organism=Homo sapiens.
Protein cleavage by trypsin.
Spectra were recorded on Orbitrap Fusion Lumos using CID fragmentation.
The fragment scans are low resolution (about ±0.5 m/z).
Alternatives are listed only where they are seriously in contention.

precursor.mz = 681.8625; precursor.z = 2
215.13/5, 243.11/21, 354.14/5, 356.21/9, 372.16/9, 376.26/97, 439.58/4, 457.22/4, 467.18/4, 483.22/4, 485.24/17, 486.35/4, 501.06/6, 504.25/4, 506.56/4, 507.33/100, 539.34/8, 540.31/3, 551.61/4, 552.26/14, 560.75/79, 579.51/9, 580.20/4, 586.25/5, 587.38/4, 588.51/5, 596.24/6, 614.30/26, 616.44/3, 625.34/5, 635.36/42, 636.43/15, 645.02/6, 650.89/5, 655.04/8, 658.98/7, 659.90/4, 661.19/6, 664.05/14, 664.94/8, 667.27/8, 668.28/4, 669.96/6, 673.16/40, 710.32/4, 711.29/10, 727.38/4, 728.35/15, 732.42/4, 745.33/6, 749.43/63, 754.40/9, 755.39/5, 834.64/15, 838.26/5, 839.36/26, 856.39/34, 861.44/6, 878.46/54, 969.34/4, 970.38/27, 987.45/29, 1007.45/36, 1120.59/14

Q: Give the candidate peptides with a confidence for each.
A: LELEENQMK(tmt)
Confidence in the match: 0.99

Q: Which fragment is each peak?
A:
215.13  a2
243.11  b2
356.21  b3
376.26  y1
457.22  a4
467.18  b4-H2O
485.24  b4
486.35  b4 13C
504.25  y6++
507.33  y2
560.75  y7++
596.24  b5-H2O
614.30  b5
625.34  y8++
635.36  y3
636.43  y3 13C
673.16  precursor-H2O++
710.32  b6-H2O
711.29  b6-NH3
728.35  b6
732.42  y4-NH3
749.43  y4
839.36  b7-NH3
856.39  b7
861.44  y5-NH3
878.46  y5
969.34  b8-H2O
970.38  b8-NH3
987.45  b8
1007.45  y6
1120.59  y7

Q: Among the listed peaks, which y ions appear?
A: y1, y2, y3, y4, y5, y6, y7 and y8.

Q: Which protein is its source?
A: ATP-binding cassette sub-family F member 2 (ABCF2, Q9UG63), residues 318 to 326.

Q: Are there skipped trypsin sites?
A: Missed sites: 0.